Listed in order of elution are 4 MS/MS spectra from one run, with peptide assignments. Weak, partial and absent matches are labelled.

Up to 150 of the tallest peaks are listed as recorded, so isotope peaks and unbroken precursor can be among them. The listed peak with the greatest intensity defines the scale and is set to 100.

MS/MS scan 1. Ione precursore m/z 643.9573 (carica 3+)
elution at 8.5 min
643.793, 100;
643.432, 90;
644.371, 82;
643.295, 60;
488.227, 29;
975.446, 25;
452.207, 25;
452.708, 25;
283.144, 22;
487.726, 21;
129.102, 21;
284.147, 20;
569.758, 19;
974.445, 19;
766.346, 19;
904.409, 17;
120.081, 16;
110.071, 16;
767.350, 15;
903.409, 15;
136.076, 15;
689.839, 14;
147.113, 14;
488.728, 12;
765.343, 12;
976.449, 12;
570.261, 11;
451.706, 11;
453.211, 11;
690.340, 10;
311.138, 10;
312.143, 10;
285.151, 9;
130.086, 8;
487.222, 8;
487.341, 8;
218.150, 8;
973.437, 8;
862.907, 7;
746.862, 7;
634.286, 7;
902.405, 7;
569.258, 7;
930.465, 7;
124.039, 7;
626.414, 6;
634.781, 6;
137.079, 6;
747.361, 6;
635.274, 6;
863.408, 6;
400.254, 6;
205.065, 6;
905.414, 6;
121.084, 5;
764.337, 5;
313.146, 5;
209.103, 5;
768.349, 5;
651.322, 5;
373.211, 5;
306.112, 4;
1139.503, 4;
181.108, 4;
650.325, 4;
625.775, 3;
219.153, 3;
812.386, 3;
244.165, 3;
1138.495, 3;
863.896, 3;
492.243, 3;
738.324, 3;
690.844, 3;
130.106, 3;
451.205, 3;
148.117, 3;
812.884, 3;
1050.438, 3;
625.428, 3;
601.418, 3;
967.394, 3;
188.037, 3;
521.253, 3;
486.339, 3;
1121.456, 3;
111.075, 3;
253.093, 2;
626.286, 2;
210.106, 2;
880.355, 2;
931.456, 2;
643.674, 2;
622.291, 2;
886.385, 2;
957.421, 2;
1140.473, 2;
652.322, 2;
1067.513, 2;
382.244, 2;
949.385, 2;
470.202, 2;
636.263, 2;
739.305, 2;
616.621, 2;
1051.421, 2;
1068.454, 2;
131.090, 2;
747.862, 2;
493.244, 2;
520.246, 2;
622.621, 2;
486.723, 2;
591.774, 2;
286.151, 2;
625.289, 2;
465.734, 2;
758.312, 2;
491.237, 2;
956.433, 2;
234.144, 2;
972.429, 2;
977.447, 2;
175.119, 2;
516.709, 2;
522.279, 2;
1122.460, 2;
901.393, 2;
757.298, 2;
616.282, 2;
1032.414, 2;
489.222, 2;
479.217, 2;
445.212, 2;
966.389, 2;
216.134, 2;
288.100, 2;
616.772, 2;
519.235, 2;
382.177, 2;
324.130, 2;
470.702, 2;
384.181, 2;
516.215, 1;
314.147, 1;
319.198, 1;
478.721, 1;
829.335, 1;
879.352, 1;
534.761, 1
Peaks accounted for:
mz,ion
147.113,y1 +K
234.144,y2 +S
930.465,y10
465.734,y10++
1067.513,y11 +H
591.774,y12++ +D
689.839,y14++ +PV
746.862,y15++ +N
812.386,y16++ +M
862.907,y17++ +T
205.065,b2 +GM[Oxidation]
306.112,b3 +T
129.102,y1-H2O
130.086,y1-NH3
216.134,y2-H2O
288.100,b3-H2O
622.291,precursor-CH4SO+++
110.071,immonium H
111.075,immonium H iso1
130.106,y1-H2O iso1
131.090,y1-NH3 iso1
148.117,y1 iso1
622.621,precursor-CH4SO+++ iso1
690.340,y14++ iso1
690.844,y14++ iso2
747.361,y15++ iso1
747.862,y15++ iso2
812.884,y16++ iso1
863.408,y17++ iso1
Hits: {"GM[Oxidation]TMNPVDHPNGGGEGKSK selected as M+1": "99%"}
Monoisotopic mass: 1927.8516 Da; Matched intensity: 14%; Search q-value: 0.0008

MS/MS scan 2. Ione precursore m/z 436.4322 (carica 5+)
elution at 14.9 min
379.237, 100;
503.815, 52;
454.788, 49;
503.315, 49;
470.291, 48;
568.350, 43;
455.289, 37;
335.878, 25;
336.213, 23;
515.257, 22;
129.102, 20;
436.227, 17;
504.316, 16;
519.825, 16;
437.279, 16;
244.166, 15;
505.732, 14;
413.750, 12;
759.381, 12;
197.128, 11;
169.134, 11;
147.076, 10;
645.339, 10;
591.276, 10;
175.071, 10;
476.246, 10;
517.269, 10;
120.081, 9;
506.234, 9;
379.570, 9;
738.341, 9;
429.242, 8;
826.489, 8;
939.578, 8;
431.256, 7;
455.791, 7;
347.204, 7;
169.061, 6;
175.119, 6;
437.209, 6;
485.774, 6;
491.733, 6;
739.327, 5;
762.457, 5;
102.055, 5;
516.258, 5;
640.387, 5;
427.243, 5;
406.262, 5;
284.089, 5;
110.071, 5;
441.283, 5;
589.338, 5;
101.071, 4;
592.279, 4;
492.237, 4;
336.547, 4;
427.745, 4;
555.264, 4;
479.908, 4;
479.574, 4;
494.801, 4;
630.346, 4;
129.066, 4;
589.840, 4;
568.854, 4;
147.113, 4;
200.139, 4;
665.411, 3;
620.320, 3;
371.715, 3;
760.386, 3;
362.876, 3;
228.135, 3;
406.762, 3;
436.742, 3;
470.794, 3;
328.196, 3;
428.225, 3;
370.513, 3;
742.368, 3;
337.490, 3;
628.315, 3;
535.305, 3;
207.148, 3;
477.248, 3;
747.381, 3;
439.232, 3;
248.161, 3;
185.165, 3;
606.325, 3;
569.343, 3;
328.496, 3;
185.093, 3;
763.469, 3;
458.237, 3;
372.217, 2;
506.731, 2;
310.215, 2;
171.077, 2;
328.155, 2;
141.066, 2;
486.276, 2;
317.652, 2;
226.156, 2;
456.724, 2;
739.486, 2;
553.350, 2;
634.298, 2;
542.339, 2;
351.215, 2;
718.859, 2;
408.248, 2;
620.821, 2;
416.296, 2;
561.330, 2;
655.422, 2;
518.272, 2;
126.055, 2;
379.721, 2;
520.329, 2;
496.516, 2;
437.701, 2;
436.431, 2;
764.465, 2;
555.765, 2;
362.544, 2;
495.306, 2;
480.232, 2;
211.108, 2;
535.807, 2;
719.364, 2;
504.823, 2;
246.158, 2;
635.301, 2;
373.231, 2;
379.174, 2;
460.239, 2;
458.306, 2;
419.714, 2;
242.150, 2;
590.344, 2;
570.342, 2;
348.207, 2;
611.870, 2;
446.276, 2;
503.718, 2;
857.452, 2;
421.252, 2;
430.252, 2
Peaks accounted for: -
Hits: unidentified

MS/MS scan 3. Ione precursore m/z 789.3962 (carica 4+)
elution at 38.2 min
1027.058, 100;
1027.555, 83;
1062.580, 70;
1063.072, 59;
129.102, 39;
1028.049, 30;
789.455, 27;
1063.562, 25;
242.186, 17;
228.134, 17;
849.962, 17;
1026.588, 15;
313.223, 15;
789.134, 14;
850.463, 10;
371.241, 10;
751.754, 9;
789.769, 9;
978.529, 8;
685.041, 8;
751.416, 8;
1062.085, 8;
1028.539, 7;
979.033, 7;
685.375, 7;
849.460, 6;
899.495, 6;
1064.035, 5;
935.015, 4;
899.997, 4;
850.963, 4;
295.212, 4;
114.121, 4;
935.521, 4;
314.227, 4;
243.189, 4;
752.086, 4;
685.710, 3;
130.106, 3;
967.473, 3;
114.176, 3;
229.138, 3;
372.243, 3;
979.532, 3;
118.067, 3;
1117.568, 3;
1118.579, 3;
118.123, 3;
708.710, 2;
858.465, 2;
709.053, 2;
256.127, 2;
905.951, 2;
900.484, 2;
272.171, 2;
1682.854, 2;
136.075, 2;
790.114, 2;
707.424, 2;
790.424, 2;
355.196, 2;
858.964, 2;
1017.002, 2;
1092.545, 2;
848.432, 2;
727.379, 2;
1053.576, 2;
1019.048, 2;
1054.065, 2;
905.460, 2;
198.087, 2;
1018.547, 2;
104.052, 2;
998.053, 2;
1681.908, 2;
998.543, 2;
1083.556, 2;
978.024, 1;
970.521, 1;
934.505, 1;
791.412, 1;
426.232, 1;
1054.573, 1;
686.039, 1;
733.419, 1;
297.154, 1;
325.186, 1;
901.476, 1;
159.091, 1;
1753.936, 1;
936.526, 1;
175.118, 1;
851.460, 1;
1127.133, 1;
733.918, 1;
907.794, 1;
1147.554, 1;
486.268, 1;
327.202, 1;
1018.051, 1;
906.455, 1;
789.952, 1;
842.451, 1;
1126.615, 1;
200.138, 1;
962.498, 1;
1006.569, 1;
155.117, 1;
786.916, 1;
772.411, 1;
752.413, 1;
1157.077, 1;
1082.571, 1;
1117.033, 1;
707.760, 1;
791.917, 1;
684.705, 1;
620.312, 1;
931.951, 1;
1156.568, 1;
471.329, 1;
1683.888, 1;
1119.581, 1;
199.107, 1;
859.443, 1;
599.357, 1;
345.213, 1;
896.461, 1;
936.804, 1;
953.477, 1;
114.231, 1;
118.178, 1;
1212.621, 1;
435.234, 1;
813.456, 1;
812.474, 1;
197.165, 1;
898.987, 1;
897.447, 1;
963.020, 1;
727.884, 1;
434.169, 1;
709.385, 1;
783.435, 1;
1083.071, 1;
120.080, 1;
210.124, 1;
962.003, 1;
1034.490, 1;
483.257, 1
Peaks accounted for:
mz,ion
175.118,y1 +R
272.171,y2 +P
435.234,y3 +Y
772.411,y6 +SHL
620.312,y11++
727.379,y13++ +TL
791.412,y15++ +GA
848.432,y16++ +N
905.460,y17++ +N
962.003,y18++ +L
1212.621,y22++
434.169,b5
896.461,y17-H2O++
953.477,y18-NH3++
1147.554,y21-NH3++
198.087,b3-H2O
789.134,precursor++++
104.052,immonium M
136.075,immonium Y
727.884,y13++ iso1
791.917,y15++ iso1
962.498,y18++ iso1
Hits: {"GSAMSPAQIQEMLNNGATLGSHSVSHLYPR selected as M+1": "45%", "GSAMSPAQIQEMLN[Deamidated]NGATLGSHSVSHLYPR": "30%", "GSAMSPAQIQEMLNN[Deamidated]GATLGSHSVSHLYPR": "10%"}
Either deamidation, or the instrument picked a heavier isotope.

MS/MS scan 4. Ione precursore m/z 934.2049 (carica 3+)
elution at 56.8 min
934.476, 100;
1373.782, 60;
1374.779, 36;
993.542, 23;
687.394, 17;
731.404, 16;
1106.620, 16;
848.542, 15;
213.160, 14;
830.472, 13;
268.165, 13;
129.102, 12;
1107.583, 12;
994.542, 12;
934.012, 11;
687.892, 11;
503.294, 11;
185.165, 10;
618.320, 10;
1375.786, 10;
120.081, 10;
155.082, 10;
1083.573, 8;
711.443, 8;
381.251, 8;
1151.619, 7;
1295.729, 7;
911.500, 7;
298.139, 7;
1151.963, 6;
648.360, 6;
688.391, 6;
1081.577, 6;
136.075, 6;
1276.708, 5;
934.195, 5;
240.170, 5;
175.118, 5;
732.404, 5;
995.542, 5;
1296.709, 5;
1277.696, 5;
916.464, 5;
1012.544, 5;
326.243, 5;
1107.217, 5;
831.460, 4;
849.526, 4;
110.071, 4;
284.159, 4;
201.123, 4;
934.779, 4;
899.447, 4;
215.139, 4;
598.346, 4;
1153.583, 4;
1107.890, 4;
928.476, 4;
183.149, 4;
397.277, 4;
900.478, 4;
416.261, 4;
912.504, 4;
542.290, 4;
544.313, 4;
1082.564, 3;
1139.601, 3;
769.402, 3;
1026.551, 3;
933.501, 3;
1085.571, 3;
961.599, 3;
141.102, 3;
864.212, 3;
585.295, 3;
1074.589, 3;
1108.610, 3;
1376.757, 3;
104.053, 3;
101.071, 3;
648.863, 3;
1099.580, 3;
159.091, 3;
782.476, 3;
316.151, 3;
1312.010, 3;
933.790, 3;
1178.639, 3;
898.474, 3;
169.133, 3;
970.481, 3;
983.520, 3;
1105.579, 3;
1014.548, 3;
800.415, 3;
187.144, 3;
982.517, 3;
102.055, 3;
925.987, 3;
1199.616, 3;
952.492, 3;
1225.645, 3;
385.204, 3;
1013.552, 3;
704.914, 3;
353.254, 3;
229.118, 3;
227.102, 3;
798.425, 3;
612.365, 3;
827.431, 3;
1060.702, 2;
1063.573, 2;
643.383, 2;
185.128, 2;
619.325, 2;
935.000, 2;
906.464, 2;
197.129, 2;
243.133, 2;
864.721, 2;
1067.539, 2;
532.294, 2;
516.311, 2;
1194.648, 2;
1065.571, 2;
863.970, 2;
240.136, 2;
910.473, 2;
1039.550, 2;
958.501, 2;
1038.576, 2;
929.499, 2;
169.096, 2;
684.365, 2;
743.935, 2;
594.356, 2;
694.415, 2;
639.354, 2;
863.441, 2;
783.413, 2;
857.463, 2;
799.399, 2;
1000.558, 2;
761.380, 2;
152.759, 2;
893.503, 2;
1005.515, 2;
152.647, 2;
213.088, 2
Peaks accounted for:
mz,ion
175.118,y1 +R
416.261,y4 +GLA
503.294,y5 +S
618.320,y6 +D
731.404,y7 +I
830.472,y8 +V
993.542,y9 +Y
1106.620,y10 +I
1276.708,y12 +GI
1373.782,y13 +P
687.394,y13++
743.935,y14++ +I
1151.619,y22++
213.160,b2 +IV
326.243,b3 +L
397.277,b4 +A
612.365,b6 +TN
711.443,b7 +V
782.476,b8 +A
1099.580,b11 +ETS
1000.558,y19-H2O++
594.356,b6-H2O
694.415,b7-NH3
893.503,b9-H2O
1081.577,b11-H2O
1082.564,b11-NH3
1295.729,b13-H2O
1296.709,b13-NH3
185.165,a2
155.082,int. PG
185.128,int. LA
187.144,int. LT-CO
197.129,int. LT-H2O
201.123,int. SL
215.139,int. LT
229.118,int. ID
268.165,int. IPG
298.139,int. IDS-H2O
316.151,int. IDS
381.251,int. IPGI
544.313,int. PGIIY
643.383,int. PGIIYV
102.055,immonium E
136.075,immonium Y
619.325,y6 iso1
687.892,y13++ iso1
688.391,y13++ iso2
732.404,y7 iso1
994.542,y9 iso1
995.542,y9 iso2
1083.573,b11-NH3 iso1
1374.779,y13 iso1
1375.786,y13 iso2
Hits: {"IVLATNVAETSLTIPGIIYVIDSGLAR selected as M+1": "99%"}
Monoisotopic mass: 2798.5793 Da; Matched intensity: 50%; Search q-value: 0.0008

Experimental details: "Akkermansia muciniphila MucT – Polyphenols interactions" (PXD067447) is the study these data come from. Species of origin: Akkermansia muciniphila ATCC BAA-835. The sample was digested using trypsin. Tandem mass spectra were obtained on Orbitrap Exploris 480 by means of HCD fragmentation.